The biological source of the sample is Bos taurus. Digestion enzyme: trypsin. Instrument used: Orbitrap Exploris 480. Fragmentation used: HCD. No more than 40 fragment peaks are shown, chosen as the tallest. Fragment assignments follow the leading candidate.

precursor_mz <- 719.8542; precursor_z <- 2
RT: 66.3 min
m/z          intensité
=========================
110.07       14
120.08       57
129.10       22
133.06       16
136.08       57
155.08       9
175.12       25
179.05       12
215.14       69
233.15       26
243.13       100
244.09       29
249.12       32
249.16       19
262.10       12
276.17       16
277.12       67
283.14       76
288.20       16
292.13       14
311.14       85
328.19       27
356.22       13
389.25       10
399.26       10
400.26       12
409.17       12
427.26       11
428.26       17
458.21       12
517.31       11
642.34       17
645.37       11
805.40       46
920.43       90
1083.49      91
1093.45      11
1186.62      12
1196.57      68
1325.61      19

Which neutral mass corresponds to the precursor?
With 1.00728 as the proton mass, (m/z − 1.00728) × 2 = 1437.694 Da.

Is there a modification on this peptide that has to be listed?
Yes - carbamidomethylation on C6.

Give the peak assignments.
* 243.13 = b2
* 1083.49 = y8
* 920.43 = y7
* 215.14 = a2
* 1196.57 = y9
* 136.08 = Y immonium
* 805.40 = y6
* 175.12 = y1
* 1325.61 = y10
* 276.17 = y2
* 356.22 = b3
* 645.37 = y5
* 517.31 = y4
* 389.25 = y3

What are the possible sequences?
#1 IELYDC[+57.0215]QQITR | 99%